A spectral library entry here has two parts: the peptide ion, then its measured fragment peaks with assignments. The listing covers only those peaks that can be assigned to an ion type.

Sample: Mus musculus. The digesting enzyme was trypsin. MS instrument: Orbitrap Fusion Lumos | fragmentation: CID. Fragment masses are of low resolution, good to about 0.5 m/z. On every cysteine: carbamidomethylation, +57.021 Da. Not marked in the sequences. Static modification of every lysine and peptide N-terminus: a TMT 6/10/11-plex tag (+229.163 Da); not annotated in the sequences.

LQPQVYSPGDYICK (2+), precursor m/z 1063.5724
343.26	30	b1
471.24	68	b2
472.37	19	b2 13C
536.31	30	y2
696.38	25	b4
697.43	13	b4 13C
767.46	13	a5
795.54	39	b5
796.56	14	b5 13C
812.48	100	y4
813.49	63	y4 13C
958.61	41	b6
984.39	9	y6
1045.61	41	b7
1081.46	59	y7
1168.60	42	y8
1314.61	54	b10 or y9-NH3
1331.62	42	y9
1430.61	15	y10
1655.77	53	y12
1766.84	11	y13-NH3
Estimated confidence: very strong

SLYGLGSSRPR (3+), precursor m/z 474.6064
175.12	8	y1
272.13	24	y2
317.15	8	b1
330.27	17	y6 2+
415.22	7	y8 2+
430.28	31	b2
431.25	7	b2 13C
468.68	100	parent-H2O 3+
498.27	13	y4-NH3 or b8 2+
553.45	10	y10 2+
575.66	54	b9 2+
593.39	13	b3
602.34	7	y5
624.49	31	b10 2+
650.39	95	b4
651.34	26	b4 13C
659.36	18	y6
763.45	15	b5
820.48	7	b6
Estimated confidence: very strong